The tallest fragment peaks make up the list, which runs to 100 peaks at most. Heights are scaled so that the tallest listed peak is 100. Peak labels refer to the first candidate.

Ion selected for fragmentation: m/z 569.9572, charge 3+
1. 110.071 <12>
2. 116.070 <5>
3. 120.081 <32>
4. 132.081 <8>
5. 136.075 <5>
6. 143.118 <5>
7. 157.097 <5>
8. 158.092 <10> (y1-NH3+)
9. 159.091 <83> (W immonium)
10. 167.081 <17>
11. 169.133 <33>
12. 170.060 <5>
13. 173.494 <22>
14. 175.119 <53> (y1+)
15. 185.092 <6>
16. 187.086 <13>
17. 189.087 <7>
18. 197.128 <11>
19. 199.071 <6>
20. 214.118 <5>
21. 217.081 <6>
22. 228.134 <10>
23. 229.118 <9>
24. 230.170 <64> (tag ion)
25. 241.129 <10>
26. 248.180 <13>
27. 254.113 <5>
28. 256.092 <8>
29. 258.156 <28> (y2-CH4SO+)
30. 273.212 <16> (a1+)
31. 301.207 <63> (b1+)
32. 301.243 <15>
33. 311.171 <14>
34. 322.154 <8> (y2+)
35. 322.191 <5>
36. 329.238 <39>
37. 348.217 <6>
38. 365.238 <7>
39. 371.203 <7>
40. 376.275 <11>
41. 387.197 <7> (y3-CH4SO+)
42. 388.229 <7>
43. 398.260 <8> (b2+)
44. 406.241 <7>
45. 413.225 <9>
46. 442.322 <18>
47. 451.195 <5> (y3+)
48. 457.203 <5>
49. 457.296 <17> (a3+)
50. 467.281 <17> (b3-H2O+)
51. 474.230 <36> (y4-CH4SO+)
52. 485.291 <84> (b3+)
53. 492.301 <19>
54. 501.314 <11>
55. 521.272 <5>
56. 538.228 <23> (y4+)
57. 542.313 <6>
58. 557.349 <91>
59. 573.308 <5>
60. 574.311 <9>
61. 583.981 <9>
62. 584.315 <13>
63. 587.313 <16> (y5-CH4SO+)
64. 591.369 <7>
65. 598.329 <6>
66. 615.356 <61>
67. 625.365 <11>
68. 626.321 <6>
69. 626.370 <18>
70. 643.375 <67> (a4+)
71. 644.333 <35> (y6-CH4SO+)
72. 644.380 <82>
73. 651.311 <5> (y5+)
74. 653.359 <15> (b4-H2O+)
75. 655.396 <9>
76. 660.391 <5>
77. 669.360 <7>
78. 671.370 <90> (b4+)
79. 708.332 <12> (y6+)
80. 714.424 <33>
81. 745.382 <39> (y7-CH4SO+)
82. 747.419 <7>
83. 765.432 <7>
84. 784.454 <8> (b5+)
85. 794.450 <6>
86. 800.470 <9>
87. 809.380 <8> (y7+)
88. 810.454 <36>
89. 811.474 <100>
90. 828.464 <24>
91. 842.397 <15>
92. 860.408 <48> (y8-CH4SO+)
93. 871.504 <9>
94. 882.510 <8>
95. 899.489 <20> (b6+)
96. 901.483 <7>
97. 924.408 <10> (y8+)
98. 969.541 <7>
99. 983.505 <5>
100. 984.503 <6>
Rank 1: (+229.16)-APSWIDTGLSEM(+15.99)R
Confidence: 0.99
Mods: a TMT 6/10/11-plex tag on the N-terminus and oxidation on M12; Molecular formula: C71[13C]4H119N18[15N]O24S; Calculated mass: 1706.8501 Da; Backbone bonds with an ion: 12 of 12; Organism: Sus scrofa
Likely interfering peptide: (+229.16)-VLDSPSAPVNLNVR [z=3] - 388.229 (y3+); 442.322 (b2+); 501.314 (y4+); 557.349 (b3+); 615.356 (y5+); 644.380 (b4+); 714.424 (y6+); 811.474 (y7+); 828.464 (b6+); 882.510 (y8+); 969.541 (y9+)

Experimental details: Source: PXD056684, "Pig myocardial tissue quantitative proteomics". organism=Sus scrofa domesticus. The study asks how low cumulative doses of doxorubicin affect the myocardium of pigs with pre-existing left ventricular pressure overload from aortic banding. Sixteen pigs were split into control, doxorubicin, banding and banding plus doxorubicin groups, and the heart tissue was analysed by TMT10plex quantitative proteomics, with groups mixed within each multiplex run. The sample: strain: Large White; material: myocardial tissue. The enzyme used for digestion was trypsin. Instrument and fragmentation method: Orbitrap Fusion, HCD.